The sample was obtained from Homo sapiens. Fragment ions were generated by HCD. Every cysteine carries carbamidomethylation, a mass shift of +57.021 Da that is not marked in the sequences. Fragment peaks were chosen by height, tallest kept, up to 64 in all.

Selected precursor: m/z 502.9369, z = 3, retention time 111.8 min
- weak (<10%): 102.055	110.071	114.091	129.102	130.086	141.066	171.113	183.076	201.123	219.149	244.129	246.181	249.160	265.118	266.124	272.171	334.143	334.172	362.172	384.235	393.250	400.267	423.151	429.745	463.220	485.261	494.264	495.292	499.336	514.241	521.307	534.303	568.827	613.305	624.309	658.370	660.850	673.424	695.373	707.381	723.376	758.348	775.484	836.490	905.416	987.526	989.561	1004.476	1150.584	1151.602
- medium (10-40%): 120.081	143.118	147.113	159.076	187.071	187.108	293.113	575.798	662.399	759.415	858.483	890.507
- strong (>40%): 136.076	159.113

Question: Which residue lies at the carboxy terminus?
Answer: The residue is lysine (K).

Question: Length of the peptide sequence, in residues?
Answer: 13 residues in total.

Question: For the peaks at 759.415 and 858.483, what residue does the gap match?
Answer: They sit 99.068 apart, and that matches valine (V) (residue mass 99.068).

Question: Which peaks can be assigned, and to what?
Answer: 147.113 (y1), 246.181 (y2), 393.250 (y3), 521.307 (y4), 658.370 (y5), 759.415 (y6), 858.483 (y7), 429.745 (y7 2+), 987.526 (y8), 494.264 (y8 2+), 1150.584 (y9), 575.798 (y9 2+), 660.850 (y11 2+), 187.108 (b2), 244.129 (b3), 129.102 (y1-H2O), 130.086 (y1-NH3), 485.261 (y8-H2O 2+), 159.113 (a2), 143.118 (internal GI-CO), 171.113 (internal GI), 201.123 (internal VT), 265.118 (internal YE-CO), 266.124 (internal HQ), 293.113 (internal YE), 463.220 (internal GIYE), 514.241 (internal THQF), 102.055 (immonium E), 110.071 (immonium H), 120.081 (immonium F), 136.076 (immonium Y)

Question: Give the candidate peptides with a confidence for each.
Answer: {"SVGIYEVTHQFVK": 0.99}
Probably co-isolated: DAGEFVDLYVPRK, 3+, precursor 503.60. Ions: 187.071 (b2), 400.267 (y3), 499.336 (y4), 662.399 (y5), 775.484 (y6), 890.507 (y7)